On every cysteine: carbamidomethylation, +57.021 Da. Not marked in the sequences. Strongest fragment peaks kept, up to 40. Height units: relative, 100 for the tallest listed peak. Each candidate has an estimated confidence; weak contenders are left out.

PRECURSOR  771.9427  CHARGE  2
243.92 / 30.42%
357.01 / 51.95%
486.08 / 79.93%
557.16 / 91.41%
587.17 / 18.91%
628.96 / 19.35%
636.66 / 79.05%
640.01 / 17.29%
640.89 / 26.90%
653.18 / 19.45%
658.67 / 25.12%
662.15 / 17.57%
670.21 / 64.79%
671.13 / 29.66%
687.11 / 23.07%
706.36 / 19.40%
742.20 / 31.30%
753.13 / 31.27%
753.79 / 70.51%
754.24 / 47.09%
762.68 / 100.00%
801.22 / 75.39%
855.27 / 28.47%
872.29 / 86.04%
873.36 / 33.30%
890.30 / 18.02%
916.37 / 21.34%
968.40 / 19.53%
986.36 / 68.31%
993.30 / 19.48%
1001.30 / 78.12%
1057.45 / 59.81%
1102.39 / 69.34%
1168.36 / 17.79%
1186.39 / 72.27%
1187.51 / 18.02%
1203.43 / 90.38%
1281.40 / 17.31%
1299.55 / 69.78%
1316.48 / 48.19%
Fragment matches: 243.92 is y2; 357.01 is y3; 486.08 is y4; 557.16 is y5; 670.21 is y6; 801.22 is y7; 872.29 is y8; 1001.30 is y9; 1102.39 is y10; 1203.43 is y11; 1316.48 is y12; 658.67 is y12^2+; 742.20 is b7; 986.36 is b9; 1057.45 is b10; 1186.39 is b11; 1299.55 is b12; 706.36 is y13-H2O^2+; 968.40 is b9-H2O; 1168.36 is b11-H2O; 1281.40 is b12-H2O; 653.18 is b6-H2O or y6-NH3; 855.27 is b8-H2O or y8-NH3; 762.68 is precursor-H2O^2+; 1187.51 is b11 M+1
Hits:
1. LLITTEAMIAELPK | 99%
Modified residues: none | Chemical formula: C70H123N15O21S | Calculated mass: 1541.8739 Da | Error: -2.0 ppm | Share of listed intensity explained: 74% | Bonds covered: 11 of 13 | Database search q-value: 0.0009 | Precursor neutral mass: 1541.871 Da | Order taken from the database: P13-K14

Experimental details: The sample under study is from Rhizobium cf. leguminosarum. Peptides were generated by digestion with trypsin. Setup: LTQ Orbitrap Elite, CID. Low-resolution MS/MS; allow 0.5 m/z on fragment masses.